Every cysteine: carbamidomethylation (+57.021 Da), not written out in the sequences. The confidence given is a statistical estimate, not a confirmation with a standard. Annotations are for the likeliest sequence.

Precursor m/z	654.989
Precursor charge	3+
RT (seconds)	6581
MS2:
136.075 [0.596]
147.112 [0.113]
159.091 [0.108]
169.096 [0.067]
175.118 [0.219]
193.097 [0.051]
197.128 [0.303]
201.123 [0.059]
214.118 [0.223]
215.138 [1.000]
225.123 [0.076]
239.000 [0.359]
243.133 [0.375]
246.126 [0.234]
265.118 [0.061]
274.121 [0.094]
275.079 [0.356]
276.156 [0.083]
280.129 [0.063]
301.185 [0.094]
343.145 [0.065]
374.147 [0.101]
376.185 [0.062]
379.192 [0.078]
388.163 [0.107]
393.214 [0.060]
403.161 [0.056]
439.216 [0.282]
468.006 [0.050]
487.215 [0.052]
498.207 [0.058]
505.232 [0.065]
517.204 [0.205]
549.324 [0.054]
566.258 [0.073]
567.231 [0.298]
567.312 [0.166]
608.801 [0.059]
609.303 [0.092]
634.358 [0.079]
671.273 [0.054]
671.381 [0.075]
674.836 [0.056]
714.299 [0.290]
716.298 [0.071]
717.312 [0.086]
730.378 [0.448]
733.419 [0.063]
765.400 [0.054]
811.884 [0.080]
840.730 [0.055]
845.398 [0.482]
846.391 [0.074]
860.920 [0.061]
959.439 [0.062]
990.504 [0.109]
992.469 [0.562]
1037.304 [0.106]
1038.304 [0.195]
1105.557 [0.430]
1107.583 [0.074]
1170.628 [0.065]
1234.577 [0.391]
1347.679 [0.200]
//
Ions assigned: a2 at 215.138, immonium Y at 136.075, y7 at 992.469, y6 at 845.398, y5 at 730.378, y8 at 1105.557, y9 at 1234.577, b2 at 243.133, NC internal at 275.079, y3 at 439.216, CL-CO internal at 246.126, VN internal at 214.118, NCLE internal at 517.204, y10 at 1347.679, y4 at 567.312, y1 at 147.112, NCL internal at 388.163, VNC internal at 374.147, CL internal at 274.121, y2 at 276.156, b2-H2O at 225.123, LFD internal at 376.185, y13++ at 860.920, y9-H2O++ at 608.801, CLE internal at 403.161
Proposed peptides:
- EIVNCLELFDYKYEK	very strong
PTMs: only the fixed ones; Calculated monoisotopic mass: 1961.9445 Da; Share of listed intensity explained: 63%; Bonds covered: 11 of 14; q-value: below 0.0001; Protein: Reverse transcriptase domain-containing protein (MEDL_39493, A0A8S3SXN3); Position in protein: 207-221

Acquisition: The sample originates from Mytilus edulis. Sample conditions: material: digestive gland mitochondria; extract: phosphoprotein enrichment; treatment: normoxic control. Protein digestion was performed with trypsin. These spectra were measured on Q Exactive.